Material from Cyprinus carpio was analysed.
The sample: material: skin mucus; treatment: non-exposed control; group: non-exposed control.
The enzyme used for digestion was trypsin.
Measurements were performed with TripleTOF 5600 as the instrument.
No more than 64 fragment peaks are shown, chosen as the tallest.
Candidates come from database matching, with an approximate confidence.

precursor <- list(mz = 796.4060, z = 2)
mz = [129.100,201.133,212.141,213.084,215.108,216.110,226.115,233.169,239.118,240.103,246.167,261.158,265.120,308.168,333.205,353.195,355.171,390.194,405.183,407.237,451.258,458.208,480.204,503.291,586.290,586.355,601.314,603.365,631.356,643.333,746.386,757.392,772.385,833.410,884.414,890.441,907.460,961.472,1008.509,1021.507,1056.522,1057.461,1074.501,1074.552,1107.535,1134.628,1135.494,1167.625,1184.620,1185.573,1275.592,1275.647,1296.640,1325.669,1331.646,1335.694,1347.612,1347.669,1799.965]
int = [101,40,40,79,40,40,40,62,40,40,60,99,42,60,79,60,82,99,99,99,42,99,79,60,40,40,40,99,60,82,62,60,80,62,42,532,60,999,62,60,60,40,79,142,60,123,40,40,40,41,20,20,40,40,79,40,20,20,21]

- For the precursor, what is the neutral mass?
  Applying (m/z − 1.00728) × 2 yields 1590.797 Da.

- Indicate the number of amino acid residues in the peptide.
  Number of residues: 15.

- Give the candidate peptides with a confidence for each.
    LFEQIAGSDNAISAR [99%]

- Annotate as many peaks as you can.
  233.169 a2
261.158 b2
631.356 b5
746.386 y7
833.410 y8
890.441 y9
961.472 b9
1074.552 y11
1184.620 y12-H2O
1185.573 y12-NH3
1331.646 y13

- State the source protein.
  Calpain 9 (A0A8C1IIP6), residues 524 to 538 (other genes whose proteins hold it: 8).

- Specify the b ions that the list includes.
  b2, b5 and b9.